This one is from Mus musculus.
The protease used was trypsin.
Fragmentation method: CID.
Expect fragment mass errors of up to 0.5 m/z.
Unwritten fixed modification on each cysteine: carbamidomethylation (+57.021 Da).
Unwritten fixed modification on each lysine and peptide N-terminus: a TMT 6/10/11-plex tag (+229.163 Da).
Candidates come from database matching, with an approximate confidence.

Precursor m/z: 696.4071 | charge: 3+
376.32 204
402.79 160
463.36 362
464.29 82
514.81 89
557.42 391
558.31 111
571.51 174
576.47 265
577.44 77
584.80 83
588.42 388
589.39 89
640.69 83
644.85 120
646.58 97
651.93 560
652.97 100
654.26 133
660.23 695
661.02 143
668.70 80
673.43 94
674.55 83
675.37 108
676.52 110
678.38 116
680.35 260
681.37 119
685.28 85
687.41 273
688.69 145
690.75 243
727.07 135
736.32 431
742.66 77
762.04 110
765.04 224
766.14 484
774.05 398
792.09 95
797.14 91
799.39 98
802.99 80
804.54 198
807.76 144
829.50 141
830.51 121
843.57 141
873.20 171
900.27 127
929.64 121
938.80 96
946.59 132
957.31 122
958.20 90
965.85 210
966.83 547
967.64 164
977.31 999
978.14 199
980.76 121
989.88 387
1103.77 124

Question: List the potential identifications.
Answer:
* LVDKNIFSFYLNR	0.99

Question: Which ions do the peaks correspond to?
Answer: 766.14 -> y10++; 557.42 -> b3+; 690.75 -> prec-H2O+++; 571.51 -> b6++; 873.20 -> y12++; 688.69 -> b8++; 843.57 -> b10++; 946.59 -> y7+; 900.27 -> b11++; 957.31 -> b12++; 644.85 -> b7++; 558.31 -> b3+ 13C; 762.04 -> b9++; 799.39 -> y6+; 514.81 -> b5++

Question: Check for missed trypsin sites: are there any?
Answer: Missed after K4; count 1.

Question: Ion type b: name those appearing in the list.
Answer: b3, b5, b6, b7, b8, b9, b10, b11 and b12.